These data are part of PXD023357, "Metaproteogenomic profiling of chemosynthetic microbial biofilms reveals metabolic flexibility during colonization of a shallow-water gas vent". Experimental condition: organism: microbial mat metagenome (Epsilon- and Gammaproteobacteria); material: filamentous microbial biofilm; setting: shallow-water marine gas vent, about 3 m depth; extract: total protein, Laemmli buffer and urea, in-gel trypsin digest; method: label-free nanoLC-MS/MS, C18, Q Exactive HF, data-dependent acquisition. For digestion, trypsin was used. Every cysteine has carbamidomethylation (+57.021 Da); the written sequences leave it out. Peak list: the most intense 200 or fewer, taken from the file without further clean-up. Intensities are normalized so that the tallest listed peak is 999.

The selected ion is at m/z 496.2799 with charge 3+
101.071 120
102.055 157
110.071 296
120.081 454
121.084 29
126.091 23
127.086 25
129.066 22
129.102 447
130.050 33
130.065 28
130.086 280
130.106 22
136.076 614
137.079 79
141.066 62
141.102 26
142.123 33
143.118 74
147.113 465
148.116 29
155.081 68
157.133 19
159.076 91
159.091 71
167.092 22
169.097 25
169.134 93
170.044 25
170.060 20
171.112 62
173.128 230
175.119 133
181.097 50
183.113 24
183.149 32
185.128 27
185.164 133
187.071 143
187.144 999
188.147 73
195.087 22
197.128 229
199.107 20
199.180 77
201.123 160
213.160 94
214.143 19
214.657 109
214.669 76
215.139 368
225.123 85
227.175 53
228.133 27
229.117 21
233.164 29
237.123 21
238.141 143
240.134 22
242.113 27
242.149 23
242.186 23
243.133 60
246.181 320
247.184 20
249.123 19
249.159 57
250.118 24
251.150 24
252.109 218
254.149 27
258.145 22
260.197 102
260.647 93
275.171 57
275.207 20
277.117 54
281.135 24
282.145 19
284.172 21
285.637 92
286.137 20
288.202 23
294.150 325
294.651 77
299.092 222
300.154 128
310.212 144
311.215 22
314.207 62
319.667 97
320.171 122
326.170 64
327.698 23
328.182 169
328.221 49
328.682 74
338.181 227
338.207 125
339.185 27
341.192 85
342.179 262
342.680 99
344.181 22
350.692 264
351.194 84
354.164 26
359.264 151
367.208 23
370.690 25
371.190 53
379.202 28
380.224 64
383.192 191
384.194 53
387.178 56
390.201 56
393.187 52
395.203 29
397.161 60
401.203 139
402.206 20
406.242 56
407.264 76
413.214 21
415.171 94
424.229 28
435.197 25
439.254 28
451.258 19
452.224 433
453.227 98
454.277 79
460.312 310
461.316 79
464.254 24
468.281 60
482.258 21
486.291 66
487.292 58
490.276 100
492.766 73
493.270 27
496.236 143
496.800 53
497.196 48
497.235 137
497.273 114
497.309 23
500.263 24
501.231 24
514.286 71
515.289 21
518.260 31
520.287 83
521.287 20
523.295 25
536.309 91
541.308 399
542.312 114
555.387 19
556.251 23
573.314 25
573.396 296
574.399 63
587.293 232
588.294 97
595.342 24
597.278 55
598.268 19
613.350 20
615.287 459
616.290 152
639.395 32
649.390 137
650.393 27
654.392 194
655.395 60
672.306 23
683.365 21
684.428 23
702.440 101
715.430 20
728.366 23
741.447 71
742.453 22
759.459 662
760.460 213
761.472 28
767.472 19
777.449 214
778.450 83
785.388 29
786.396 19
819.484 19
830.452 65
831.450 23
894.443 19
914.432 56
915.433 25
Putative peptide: SIHNYLGELTLVK
Match probability: 0.99
Mods: none | Formula: C68H111N17O20 | Calculated monoisotopic mass: 1485.8191 Da | Precursor mass error: -0.8 ppm | Cleavages seen: 11 of 12
Interpreted peaks: {"102.055": "imm(E)", "110.071": "imm(H)", "129.102": "y1-H2O", "130.086": "y1-NH3", "136.076": "imm(Y)", "137.079": "imm(Y) M+1", "147.113": "y1", "148.116": "y1 M+1", "173.128": "a2", "183.113": "b2-H2O", "201.123": "b2", "246.181": "y2", "247.184": "y2 M+1", "282.145": "int LGE-H2O", "300.154": "int LGE", "310.212": "int LTL-H2O", "311.215": "int LTL-H2O M+1", "314.207": "int TLV", "320.171": "b3-H2O", "326.170": "int ELT-H2O", "328.221": "int LTL", "338.181": "b3", "339.185": "b3 M+1", "344.181": "int ELT", "359.264": "y3", "401.203": "int GELT", "402.206": "int GELT M+1", "415.171": "int HNY", "424.229": "a4", "435.197": "b4-NH3", "452.224": "b4", "453.227": "b4 M+1", "460.312": "y4", "461.316": "y4 M+1", "490.276": "precursor-H2O(3+)", "555.387": "y5-H2O", "573.396": "y5", "574.399": "y5 M+1", "587.293": "a5", "588.294": "a5 M+1", "597.278": "b5-H2O", "615.287": "b5", "616.290": "b5 M+1", "684.428": "y6-H2O", "702.440": "y6", "728.366": "b6", "741.447": "y7-H2O", "742.453": "y7-H2O M+1", "759.459": "y7", "760.460": "y7 M+1", "785.388": "b7", "786.396": "b7 M+1", "914.432": "b8", "915.433": "b8 M+1"}